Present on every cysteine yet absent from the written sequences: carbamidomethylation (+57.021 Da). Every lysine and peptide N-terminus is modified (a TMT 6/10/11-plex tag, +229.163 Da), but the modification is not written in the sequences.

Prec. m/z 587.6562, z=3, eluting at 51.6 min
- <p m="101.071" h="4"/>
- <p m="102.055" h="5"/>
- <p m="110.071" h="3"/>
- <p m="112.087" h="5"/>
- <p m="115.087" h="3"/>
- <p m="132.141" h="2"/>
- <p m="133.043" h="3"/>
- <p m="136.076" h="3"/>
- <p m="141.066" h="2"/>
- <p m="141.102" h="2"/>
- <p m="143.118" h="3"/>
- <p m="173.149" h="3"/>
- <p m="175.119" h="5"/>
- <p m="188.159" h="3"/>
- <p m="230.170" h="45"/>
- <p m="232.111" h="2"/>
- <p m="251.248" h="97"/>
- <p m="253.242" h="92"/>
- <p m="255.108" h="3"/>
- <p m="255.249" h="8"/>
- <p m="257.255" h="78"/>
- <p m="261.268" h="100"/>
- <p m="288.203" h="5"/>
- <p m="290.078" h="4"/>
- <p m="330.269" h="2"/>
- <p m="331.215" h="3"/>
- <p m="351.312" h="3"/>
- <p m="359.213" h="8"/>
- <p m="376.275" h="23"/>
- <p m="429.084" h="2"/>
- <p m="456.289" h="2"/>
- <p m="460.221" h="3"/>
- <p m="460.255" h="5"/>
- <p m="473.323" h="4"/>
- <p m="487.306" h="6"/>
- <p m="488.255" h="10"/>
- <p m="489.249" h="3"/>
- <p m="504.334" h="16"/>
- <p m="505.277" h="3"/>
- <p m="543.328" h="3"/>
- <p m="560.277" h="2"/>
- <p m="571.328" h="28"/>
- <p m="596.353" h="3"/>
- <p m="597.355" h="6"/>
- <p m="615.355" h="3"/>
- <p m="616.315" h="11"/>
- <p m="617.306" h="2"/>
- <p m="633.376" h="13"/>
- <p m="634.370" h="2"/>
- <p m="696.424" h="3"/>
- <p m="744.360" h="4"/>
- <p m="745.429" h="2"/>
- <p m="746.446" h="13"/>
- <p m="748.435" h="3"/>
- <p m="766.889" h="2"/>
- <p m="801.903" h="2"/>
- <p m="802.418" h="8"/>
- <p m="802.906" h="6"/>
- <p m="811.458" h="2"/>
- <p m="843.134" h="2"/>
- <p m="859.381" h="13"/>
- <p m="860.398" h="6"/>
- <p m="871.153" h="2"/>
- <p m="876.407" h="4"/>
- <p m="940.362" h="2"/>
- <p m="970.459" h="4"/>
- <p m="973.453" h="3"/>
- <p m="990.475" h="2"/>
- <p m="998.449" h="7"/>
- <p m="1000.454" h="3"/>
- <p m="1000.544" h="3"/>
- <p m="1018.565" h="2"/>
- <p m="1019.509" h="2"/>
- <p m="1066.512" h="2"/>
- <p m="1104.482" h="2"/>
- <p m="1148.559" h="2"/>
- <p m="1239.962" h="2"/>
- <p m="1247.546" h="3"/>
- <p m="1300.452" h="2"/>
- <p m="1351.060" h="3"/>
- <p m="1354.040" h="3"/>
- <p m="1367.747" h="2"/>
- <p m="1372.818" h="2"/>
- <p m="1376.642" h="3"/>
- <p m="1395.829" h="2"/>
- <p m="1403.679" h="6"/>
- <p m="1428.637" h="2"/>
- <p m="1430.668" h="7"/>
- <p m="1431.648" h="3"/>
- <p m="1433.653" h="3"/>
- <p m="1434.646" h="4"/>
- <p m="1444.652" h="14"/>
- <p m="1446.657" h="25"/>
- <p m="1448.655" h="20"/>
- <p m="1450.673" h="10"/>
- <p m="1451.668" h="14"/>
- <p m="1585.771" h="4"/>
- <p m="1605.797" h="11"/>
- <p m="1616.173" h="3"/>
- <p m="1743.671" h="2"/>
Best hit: EEQQDRLEQK [90%]
Chemical formula: C68[13C]8H127N19[15N]2O26 | Precursor mass error: -0.1 ppm | Share of listed intensity explained: 16% | Protein: Clathrin light chain (MGAL_10B073122, A0A8B6DB95) | Protein's organism: Mytilus galloprovincialis | Precursor neutral mass: 1759.947 Da
Marked peaks: 376.275 -> y1 | 504.334 -> y2 | 633.376 -> y3 | 359.213 -> b1 | 488.255 -> b2 | 616.315 -> b3 | 487.306 -> y2-17 | 331.215 -> a1 | 101.071 -> imm Q | 102.055 -> imm E | 112.087 -> imm R-17 | 230.170 -> cleaved tag

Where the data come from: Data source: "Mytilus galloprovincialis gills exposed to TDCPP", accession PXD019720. Sampled organism(s): Mytilus galloprovincialis. Sample conditions: run type: fraction series; material: gills; mixed conditions: control, solvent control (acetone) and TDCPP 10 µg/L at 7 and 28 days; extract: high pH reversed-phase peptide fraction; fraction: fraction 1. Protease used: trypsin. Acquisition was done on LTQ Orbitrap Elite.